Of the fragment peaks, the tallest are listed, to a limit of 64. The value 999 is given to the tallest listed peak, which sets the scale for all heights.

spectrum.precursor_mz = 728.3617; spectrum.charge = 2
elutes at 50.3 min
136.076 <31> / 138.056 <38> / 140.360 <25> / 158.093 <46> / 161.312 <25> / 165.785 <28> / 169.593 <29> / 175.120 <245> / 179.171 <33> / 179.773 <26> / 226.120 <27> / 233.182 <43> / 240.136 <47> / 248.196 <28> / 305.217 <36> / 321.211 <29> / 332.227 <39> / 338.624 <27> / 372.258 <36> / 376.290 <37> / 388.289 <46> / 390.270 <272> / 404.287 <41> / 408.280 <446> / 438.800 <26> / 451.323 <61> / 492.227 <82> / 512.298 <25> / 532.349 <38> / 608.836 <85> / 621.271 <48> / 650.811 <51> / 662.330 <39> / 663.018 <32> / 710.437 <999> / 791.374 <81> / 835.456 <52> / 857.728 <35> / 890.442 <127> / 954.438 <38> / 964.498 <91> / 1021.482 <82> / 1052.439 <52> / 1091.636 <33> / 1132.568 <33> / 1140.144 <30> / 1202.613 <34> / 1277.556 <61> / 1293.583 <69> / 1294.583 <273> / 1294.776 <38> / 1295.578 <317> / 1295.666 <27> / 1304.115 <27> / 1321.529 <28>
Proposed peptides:
  [+304.2071]-VSSGAEEMADR	probable, 90%
PTMs: a TMTpro tag on the N-terminus
Calculated mass: 1454.6996 Da
Error: +6.3 ppm
Matched intensity: 16%
Backbone bonds with an ion: 4 of 10
Taxon: Mus musculus
Stretches of unproven order: S2-E6, M8-D10
Assigned peaks: 158.093 y1-NH3, 175.120 y1, 305.217 tag ion, 376.290 a1, 404.287 b1, 492.227 y4, 621.271 y5, 835.456 b6, 964.498 b7, 1052.439 y10

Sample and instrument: The sample under study is from Mus musculus. The sample: run type: fraction series; material: hippocampus; fraction: 20. The digestion used trypsin. Fragmentation by HCD; spectra measured on Orbitrap Exploris 480.